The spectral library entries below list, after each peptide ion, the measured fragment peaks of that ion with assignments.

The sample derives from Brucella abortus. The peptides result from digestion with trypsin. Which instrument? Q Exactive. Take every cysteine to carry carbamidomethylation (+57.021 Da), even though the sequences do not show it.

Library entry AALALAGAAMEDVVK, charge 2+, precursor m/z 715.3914
127.087 (4)
129.103 (8) y1-H2O
130.087 (4) y1-NH3
143.082 (11) b2
147.114 (12) y1
155.082 (3)
157.135 (10) internal AL-CO
169.126 (15)
183.151 (7)
185.129 (21) internal AL
187.109 (3)
197.128 (7)
200.104 (4) internal AGA
211.145 (25)
214.118 (7)
246.182 (7) y2
253.192 (2)
256.166 (91) b3
268.167 (5)
271.140 (9) internal AGAA
282.181 (11)
284.160 (4)
285.157 (8)
298.213 (4) internal LAL
299.203 (20)
324.229 (13)
326.182 (3)
327.205 (77) b4
328.204 (3)
341.254 (3)
342.176 (3)
345.249 (9) y3
353.219 (11)
356.232 (3)
357.178 (3)
358.162 (3)
367.233 (3)
369.251 (13) internal ALAL
370.246 (14)
376.116 (4) internal MED
384.224 (3)
395.266 (17)
398.242 (24)
412.293 (13) a5
440.287 (17) b5
445.275 (2)
455.262 (10)
460.275 (15) y4
466.303 (4)
475.191 (2)
484.252 (3)
511.325 (4) b6
526.291 (3)
545.274 (2)
546.225 (3)
568.342 (2) b7
575.217 (4)
589.318 (10) y5
593.354 (3)
611.364 (2)
646.258 (11)
657.870 (8)
658.362 (24)
674.283 (11)
710.432 (4)
720.360 (15) y6
743.443 (12)
745.319 (11)
759.337 (4)
773.352 (3)
791.402 (26) y7
805.382 (2)
843.518 (3)
862.437 (14) y8
863.429 (4)
917.471 (3)
918.487 (7)
919.460 (100) y9
990.496 (92) y10
1017.542 (3)
1018.543 (3)
1103.581 (39) y11
1117.580 (3)
1118.585 (13)
1119.600 (17)
1174.613 (19) y12
1217.656 (4)
1218.657 (8)
1315.710 (3)
How sure: confident, 99%

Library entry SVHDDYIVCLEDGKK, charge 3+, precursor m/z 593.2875
120.081 (13)
129.103 (38) y1-H2O
130.068 (22)
133.044 (17) C(cam) immonium
136.076 (23) Y immonium
147.093 (39)
153.139 (8)
159.108 (20)
167.056 (3)
175.120 (11)
181.134 (11)
186.124 (15)
201.087 (7)
204.135 (8)
209.130 (4)
210.954 (12)
218.114 (21)
233.166 (10)
239.096 (15)
243.082 (3)
246.129 (19)
253.093 (11)
255.150 (8)
260.108 (8)
272.176 (12)
274.123 (10)
282.181 (3)
283.142 (7)
285.011 (33)
299.062 (12)
301.151 (8) internal DGK
310.177 (8)
319.164 (4)
324.168 (12) b3
332.230 (29) y3
333.198 (6)
345.117 (15)
355.071 (85)
368.121 (11) internal HDD
381.217 (3)
394.150 (6)
403.166 (8) internal CLE
409.195 (5)
425.211 (10) y7 2+
430.193 (4) internal EDGK
434.739 (3)
439.190 (3) b4
447.257 (20) y4
448.204 (3)
503.189 (7)
518.193 (10) internal CLED
531.184 (17) internal HDDY
536.215 (3) b5-H2O
554.223 (31) b5
558.291 (8) y5-H2O
561.290 (5)
576.303 (31) y5
584.293 (3)
584.812 (3)
591.353 (8)
644.274 (15)
682.323 (3)
689.355 (49)
692.390 (3)
699.270 (16) b6-H2O
703.305 (7)
717.285 (100) b6
721.326 (19)
740.402 (4)
741.384 (11)
743.341 (4)
784.371 (3)
796.375 (3) y13 2+
796.872 (3) y13 2+ isotope
802.375 (12) a7
812.354 (12) b7-H2O
819.412 (3)
820.392 (16)
830.368 (47) b7
845.383 (11)
846.411 (3)
847.430 (4)
848.446 (3)
849.414 (71) y7
854.466 (23)
860.415 (9)
868.480 (3)
886.485 (15)
924.411 (12)
929.444 (13) b8
934.437 (4)
948.484 (33) y8
958.465 (11)
967.552 (7)
968.546 (8)
976.478 (13)
1021.507 (3)
1038.600 (3)
1039.585 (3)
1087.554 (8)
How sure: confident, 98%